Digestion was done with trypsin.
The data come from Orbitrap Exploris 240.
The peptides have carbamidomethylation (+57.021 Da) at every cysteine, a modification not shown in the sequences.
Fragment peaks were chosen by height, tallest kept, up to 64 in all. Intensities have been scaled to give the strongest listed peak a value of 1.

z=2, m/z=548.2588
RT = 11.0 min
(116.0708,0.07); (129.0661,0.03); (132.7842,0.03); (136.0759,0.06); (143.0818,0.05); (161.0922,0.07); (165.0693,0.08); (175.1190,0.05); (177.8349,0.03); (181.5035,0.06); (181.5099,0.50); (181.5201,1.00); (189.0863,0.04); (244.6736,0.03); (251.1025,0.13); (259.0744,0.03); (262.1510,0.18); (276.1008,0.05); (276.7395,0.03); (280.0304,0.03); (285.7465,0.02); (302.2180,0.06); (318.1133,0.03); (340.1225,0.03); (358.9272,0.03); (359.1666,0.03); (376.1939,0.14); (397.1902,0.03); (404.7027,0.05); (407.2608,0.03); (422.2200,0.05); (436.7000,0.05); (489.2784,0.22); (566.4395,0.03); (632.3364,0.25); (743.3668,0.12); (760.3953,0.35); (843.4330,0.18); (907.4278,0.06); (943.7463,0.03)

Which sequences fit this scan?
STM(ox)QE(me)LNSR (confidence 90%)

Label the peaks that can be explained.
m/z 175.12: y1 +R
m/z 262.15: y2 +S
m/z 376.19: y3 +N
m/z 489.28: y4 +L
m/z 632.34: y5 +E(me)
m/z 760.40: y6 +Q
m/z 907.43: y7 +M(ox)
m/z 189.09: b2 +ST
m/z 359.17: y3-NH3
m/z 743.37: y6-NH3
m/z 843.43: y7-CH4SO
m/z 318.11: b3-H2O
m/z 161.09: a2

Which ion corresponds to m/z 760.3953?
m/z 760.3953 is identified as y6, representing the last 6 residues (QELNSR), charge 1+.

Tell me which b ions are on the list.
b2.

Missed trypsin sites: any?
There are none.